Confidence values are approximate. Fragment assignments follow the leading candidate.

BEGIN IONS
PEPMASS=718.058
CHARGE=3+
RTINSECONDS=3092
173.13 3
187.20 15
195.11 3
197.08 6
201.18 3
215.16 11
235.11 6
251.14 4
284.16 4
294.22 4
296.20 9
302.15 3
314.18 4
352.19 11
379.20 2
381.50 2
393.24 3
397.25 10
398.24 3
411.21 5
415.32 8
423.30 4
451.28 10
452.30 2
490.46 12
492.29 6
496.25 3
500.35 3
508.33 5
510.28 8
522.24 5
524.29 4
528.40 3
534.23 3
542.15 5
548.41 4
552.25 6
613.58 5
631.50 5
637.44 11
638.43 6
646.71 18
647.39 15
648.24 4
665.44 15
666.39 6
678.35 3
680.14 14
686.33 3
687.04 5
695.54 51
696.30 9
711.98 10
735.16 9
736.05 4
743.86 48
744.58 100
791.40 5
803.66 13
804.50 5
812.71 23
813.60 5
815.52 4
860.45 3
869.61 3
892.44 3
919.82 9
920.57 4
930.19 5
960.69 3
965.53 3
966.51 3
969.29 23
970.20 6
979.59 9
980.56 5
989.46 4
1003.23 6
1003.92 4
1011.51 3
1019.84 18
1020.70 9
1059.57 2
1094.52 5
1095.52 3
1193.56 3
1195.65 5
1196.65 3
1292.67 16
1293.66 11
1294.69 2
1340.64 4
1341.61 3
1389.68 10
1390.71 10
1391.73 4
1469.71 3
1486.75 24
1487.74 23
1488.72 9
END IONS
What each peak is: 294.22 y2; 522.24 y4; 678.35 y5; 791.40 y6; 892.44 y7; 979.59 y8; 1094.52 y9; 1195.65 y10; 1292.67 y11; 1389.68 y12; 695.54 y12^2; 1486.75 y13; 743.86 y13^2; 812.71 y14^2; 919.82 y16^2; 969.29 y17^2; 1019.84 y18^2; 680.14 y18^3; 215.16 b2; 314.18 b3; 415.32 b4; 528.40 b5; 665.44 b6; 815.52 b15^2; 1003.23 b18^2; 1469.71 y13-NH3; 803.66 y14-H2O^2; 296.20 b3-H2O; 397.25 b4-H2O; 187.20 a2; 500.35 a5; 637.44 a6; 490.46 y8^2 or y13-H2O^3; 646.71 y11^2 or y17^3; 711.98 precursor-H2O^3; 398.24 b4-H2O+i; 666.39 b6+i; 980.56 y8+i; 1095.52 y9+i; 1196.65 y10+i; 1293.66 y11+i; 1390.71 y12+i; 1487.74 y13+i
Top candidate: LTVTLHPPPTDSTLRPMFK at M+1
Confidence in the match: probable, 90%
Elemental formula: C98H159N25O27S
From protein: Titin (TTN, Q8WZ42)
Location: 32707-32725
Species: Homo sapiens
Measured neutral mass: 2151.152 Da (M+1 peak)
Order taken from the database: P16-M17

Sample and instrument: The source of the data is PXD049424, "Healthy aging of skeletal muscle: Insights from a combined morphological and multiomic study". Taxon: Homo sapiens. Recorded for this sample: material: skeletal muscle biopsy; clinical group: healthy (no neuromuscular disorder); extract: whole tissue protein lysate, tryptic digest. The peptides result from digestion with trypsin. MS/MS on Orbitrap Fusion Lumos, fragmentation by HCD. The fragment scans are low resolution (about ±0.5 m/z).